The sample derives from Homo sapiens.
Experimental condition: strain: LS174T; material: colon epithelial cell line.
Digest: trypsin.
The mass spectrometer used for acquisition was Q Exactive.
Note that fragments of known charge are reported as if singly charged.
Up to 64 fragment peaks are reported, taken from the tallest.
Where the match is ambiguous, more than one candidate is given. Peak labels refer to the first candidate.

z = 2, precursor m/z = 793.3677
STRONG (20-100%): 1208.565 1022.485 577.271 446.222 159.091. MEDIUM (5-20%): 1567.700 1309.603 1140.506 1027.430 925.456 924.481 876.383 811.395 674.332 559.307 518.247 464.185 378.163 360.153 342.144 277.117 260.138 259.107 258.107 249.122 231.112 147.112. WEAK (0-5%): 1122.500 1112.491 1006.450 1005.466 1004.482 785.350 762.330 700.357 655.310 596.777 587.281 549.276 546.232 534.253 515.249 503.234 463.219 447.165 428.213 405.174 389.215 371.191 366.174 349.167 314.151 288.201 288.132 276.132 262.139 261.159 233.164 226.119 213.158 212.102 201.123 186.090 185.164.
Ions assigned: 147.112 y1 +K; 262.139 y2 +D; 349.167 y3 +S; 446.222 y4 +P; 559.307 y5 +L; 674.332 y6 +D; 811.395 y7 +H; 463.219 y8^2 +N; 1022.485 y9 +P; 1208.565 y10 +W; 1309.603 y11 +T; 655.310 y11^2; 277.117 b2 +EF; 378.163 b3 +T; 1027.430 b8; 1140.506 b9 +L; 428.213 y4-18; 1004.482 y9-18; 1005.466 y9-17; 503.234 y9-17^2; 259.107 b2-18; 360.153 b3-18; 546.232 b4-18; 1122.500 b9-18; 249.122 a2; 212.102 PN internal; 260.138 TW-28 internal; 288.132 TW internal; 366.174 HDL internal; 464.185 PNHD internal; 577.271 PNHDL internal; 159.091 imm(W)
Sequence: EFTWPNHDLPSDK (near certain, 99%)
Intensity explained: 75%
Precursor neutral mass: 1584.721 Da
Cleavage: one end was not made by the enzyme
Order not fixed by the main ion series: E1-F2